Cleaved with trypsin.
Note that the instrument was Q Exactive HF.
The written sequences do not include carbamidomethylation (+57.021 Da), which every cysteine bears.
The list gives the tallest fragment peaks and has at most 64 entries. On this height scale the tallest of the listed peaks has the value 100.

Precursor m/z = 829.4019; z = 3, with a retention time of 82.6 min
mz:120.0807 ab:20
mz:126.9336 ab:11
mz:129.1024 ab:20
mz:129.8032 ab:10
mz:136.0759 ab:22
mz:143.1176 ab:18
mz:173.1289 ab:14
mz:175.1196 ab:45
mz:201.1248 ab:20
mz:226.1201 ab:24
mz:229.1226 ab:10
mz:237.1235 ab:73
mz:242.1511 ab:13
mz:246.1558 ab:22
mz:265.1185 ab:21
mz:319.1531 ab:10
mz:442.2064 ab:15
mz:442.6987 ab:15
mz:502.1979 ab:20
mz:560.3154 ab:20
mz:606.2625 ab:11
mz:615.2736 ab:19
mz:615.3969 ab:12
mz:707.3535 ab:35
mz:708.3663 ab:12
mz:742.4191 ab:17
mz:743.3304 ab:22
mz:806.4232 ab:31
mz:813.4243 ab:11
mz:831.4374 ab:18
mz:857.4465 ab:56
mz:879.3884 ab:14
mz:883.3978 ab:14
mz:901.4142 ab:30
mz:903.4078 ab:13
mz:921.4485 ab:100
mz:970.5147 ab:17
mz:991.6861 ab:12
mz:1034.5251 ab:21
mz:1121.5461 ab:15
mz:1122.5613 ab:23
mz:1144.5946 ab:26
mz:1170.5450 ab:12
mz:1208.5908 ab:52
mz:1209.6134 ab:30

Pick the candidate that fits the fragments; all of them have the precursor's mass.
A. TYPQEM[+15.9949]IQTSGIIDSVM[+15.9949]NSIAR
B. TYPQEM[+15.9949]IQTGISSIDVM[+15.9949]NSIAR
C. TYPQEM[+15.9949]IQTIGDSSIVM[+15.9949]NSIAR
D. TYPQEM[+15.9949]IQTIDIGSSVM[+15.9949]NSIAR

Answer: B (TYPQEM[+15.9949]IQTGISSIDVM[+15.9949]NSIAR).

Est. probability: 0.99
Fragment matches: 921.45 y_8; 237.12 a_2; 857.45 y_8-CH4SO; 1208.59 y_11; 175.12 y_1; 707.35 y_6; 806.42 y_7; 1144.59 y_11-CH4SO; 226.12 int. PQ; 136.08 Y immonium; 246.16 y_2; 1034.53 y_9; 265.12 b_2; 560.32 y_5; 502.20 int. PQEM[+15.9949]; 201.12 int. IS; 742.42 y_7-CH4SO; 1121.55 y_10; 173.13 int. IS-CO; 879.39 b_7; 242.15 int. IQ